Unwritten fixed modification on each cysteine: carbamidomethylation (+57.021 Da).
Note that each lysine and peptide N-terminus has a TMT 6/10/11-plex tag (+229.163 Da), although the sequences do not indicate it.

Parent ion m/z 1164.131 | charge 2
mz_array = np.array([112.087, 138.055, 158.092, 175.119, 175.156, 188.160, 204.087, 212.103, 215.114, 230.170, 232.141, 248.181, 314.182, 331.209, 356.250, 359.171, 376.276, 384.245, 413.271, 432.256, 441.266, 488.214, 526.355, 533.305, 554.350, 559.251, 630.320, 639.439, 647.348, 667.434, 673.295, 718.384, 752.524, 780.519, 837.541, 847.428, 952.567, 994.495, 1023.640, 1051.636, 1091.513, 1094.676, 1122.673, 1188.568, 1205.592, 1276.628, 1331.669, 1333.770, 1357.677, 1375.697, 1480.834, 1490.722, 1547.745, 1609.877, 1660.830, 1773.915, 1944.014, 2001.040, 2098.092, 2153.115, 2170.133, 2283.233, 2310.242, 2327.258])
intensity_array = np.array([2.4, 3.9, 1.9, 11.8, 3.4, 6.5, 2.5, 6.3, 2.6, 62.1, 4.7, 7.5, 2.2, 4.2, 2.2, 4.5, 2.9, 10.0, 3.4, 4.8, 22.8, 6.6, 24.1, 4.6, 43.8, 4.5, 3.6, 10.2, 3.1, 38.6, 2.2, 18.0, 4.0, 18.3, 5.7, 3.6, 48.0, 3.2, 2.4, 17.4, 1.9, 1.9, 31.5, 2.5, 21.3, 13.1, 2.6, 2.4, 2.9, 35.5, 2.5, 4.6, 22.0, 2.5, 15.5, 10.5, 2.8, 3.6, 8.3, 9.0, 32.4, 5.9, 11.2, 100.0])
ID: PGGLLLGDVAPNFEANTTVGR, 0.99
Elemental formula: C100[13C]4H168N27[15N]O32
Calculated monoisotopic mass: 2326.2484 Da
Intensity explained: 88%
Cleavages seen: 19 of 20
Stretches of unproven order: P11-N12
Marked peaks: 175.12 is y_1 +R, 232.14 is y_2 +G, 331.21 is y_3 +V, 432.26 is y_4 +T, 533.31 is y_5 +T, 647.35 is y_6 +N, 718.38 is y_7 +A, 847.43 is y_8 +E, 994.50 is y_9 +F, 1205.59 is y_11 +PN, 1276.63 is y_12 +A, 1375.70 is y_13 +V, 1490.72 is y_14 +D, 1547.75 is y_15 +G, 1660.83 is y_16 +L, 1773.92 is y_17 +L, 1944.01 is y_19 +GL, 2001.04 is y_20 +G, 384.25 is b_2 +PG, 441.27 is b_3 +G, 554.35 is b_4 +L, 667.43 is b_5 +L, 780.52 is b_6 +L, 837.54 is b_7 +G, 952.57 is b_8 +D, 1051.64 is b_9 +V, 1122.67 is b_10 +A, 1333.77 is b_12 +PN, 1480.83 is b_13 +F, 1609.88 is b_14 +E, 158.09 is y_1-NH3, 215.11 is y_2-NH3, 314.18 is y_3-NH3, 630.32 is y_6-NH3, 1091.51 is y_10-NH3, 1188.57 is y_11-NH3, 1357.68 is y_13-H2O, 356.25 is a_2, 413.27 is a_3, 526.36 is a_4, 639.44 is a_5, 752.52 is a_6, 1023.64 is a_9, 1094.68 is a_10, 2327.26 is precursor, 212.10 is internal PN, 359.17 is internal PNF, 488.21 is internal PNFE, 559.25 is internal PNFEA, 673.30 is internal PNFEAN, 112.09 is imm R-NH3, 230.17 is whole tag

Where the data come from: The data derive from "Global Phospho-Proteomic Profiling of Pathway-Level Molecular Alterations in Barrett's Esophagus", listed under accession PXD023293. The sample comes from Homo sapiens. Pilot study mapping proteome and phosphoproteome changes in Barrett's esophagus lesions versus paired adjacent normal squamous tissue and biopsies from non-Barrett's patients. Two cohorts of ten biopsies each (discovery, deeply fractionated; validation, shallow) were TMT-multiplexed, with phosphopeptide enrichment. The enzyme used for digestion was trypsin. Acquisition was done on Q Exactive HF-X. Processing: isotope clusters collapsed and converted to charge 1; other peaks left as measured.